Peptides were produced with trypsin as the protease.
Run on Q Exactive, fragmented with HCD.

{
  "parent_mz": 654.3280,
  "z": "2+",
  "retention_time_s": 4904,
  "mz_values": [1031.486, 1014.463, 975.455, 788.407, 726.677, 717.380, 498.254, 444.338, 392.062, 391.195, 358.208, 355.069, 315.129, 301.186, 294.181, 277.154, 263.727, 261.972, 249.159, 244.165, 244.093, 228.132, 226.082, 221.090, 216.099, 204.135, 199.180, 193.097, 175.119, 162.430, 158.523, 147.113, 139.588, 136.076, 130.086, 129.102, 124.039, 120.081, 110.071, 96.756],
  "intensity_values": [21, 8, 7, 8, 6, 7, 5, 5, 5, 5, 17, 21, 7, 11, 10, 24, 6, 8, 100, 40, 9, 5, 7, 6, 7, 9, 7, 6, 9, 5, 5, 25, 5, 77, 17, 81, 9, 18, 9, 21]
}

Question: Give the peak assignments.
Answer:
* 129.102 = y1-18
* 130.086 = y1-17
* 136.076 = Imm-Y
* 147.113 = y1
* 216.099 = int(ASG)
* 226.082 = int(NE-18)
* 228.132 = int(IN)
* 244.093 = int(NE)
* 244.165 = y2
* 249.159 = a2
* 277.154 = b2
* 315.129 = int(NEA)
* 391.195 = b3
* 717.380 = y7
* 788.407 = y8
* 1014.463 = y10-17
* 1031.486 = y10

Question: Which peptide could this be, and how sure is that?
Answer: {"YINEASGTEVPK": 0.99}

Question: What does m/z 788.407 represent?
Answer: The ion y8 gives the peak at m/z 788.407; it corresponds to the last 8 residues (ASGTEVPK), charge 1+.